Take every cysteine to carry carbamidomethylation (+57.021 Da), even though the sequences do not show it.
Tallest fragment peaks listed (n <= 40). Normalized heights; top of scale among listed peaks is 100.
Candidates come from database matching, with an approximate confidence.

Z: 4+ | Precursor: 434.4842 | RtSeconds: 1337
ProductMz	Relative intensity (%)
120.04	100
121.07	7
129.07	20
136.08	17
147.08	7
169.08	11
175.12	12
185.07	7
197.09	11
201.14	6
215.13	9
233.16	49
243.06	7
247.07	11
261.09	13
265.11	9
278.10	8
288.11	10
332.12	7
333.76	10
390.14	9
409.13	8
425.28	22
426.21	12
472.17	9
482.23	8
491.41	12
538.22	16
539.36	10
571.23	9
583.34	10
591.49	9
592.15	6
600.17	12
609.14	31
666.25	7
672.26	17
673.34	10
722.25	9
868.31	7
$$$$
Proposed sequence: FLEYSNLSDKLHLR 99%
Modifications: none; Monoisotopic mass: 1733.9101 Da; Precursor error: -1.4 ppm; Cleavages seen: 10 of 13; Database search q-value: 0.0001; Precursor neutral mass: 1733.908 Da; Order not shown by the fragments: F1-L2, S5-N6, S8-D9
Identified fragments: 120.04 imm. F | 136.08 imm. Y | 175.12 y1 | 233.16 a2 | 243.06 b2-H2O | 261.09 b2 | 288.11 y2 | 333.76 y5^2 | 390.14 b3 | 425.28 y3 | 482.23 y8-H2O^2 | 491.41 y8^2 | 538.22 y4 | 592.15 y10^2 | 666.25 y5 | 868.31 y7

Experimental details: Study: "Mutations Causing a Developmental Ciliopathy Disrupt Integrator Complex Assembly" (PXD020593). Species listed for the study: Drosophila melanogaster and Homo sapiens. Experimental condition: strain: S2. The proteins underwent trypsin digestion. The experiment used Orbitrap Fusion as its mass spectrometer. The fragment scans are low resolution (about ±0.5 m/z).